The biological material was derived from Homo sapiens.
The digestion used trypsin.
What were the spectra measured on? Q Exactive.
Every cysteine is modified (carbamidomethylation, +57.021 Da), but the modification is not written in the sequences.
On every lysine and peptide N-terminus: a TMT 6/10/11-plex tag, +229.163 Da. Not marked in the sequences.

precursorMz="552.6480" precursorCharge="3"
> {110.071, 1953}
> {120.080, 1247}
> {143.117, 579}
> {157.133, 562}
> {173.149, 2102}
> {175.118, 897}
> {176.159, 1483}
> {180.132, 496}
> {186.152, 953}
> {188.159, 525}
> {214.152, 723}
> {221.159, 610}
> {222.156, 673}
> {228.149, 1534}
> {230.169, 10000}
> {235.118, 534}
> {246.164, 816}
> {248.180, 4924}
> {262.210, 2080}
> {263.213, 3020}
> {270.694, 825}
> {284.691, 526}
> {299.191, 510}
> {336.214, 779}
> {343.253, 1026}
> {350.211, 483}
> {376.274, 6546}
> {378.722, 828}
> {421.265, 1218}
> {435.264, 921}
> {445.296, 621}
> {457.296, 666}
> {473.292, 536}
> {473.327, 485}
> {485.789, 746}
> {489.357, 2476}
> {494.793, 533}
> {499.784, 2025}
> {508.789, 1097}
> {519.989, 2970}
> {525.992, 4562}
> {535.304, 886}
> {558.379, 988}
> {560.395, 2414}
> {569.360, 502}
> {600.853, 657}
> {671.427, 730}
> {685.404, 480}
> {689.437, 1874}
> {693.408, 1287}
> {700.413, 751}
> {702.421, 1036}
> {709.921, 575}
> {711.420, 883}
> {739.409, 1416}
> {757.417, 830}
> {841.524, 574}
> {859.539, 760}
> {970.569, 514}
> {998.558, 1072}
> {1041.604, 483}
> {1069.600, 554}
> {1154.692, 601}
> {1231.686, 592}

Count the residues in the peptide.
10 amino acid residues.

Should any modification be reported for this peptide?
Yes. Mods: phosphorylation on S1.

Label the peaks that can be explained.
y1: 376.274
y2: 489.357
y3: 560.395
y4: 689.437
y6: 859.539
y4-18: 671.427
y4-18^2+: 336.214
y6-18: 841.524
y6-18^2+: 421.265
b2-98^2+: 228.149
b3-98^2+: 284.691
b4-98^2+: 350.211
b5-98^2+: 378.722
b6-98^2+: 435.264
b7-98: 998.558
b7-98^2+: 499.784
b8-98: 1069.600
b8-98^2+: 535.304
p-98^3+: 519.989
tag ion: 230.169

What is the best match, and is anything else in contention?
- S[Phospho]RLMGLEALK, almost certain